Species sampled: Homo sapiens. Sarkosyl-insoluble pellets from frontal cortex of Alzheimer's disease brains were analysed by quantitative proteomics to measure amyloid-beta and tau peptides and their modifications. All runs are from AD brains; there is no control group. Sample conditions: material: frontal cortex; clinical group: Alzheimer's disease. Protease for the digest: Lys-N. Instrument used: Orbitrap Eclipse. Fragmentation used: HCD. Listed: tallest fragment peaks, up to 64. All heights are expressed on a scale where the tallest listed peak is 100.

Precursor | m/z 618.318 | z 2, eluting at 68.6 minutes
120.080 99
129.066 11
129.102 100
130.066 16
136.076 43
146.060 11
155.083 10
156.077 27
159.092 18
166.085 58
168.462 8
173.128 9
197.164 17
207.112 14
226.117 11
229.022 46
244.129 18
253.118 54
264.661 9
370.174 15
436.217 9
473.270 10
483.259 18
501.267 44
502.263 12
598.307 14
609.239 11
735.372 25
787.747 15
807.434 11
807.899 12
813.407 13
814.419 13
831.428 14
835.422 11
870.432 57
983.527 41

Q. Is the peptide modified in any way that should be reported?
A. None.

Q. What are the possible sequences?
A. KDSGLPSQGLSF
Confidence: firm
Other possibilities: none

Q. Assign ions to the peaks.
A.
* 166.085 = y1 +F
* 253.118 = y2 +S
* 735.372 = y7
* 244.129 = b2 +KD
* 501.267 = b5 +SGL
* 813.407 = b8 +PSQ
* 870.432 = b9 +G
* 983.527 = b10 +L
* 831.428 = y8-NH3
* 226.117 = b2-H2O
* 370.174 = b4-H2O
* 483.259 = b5-H2O
* 473.270 = a5
* 120.080 = immonium F

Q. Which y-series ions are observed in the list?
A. y1, y2 and y7.

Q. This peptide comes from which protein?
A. Disks large homolog 2 (DLG2, Q15700), residues 551 to 562.

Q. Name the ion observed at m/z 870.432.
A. That's b9 at m/z 870.432, in other words the first 9 residues (KDSGLPSQG), charge 1+.

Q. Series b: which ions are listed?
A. b2, b5, b8, b9 and b10.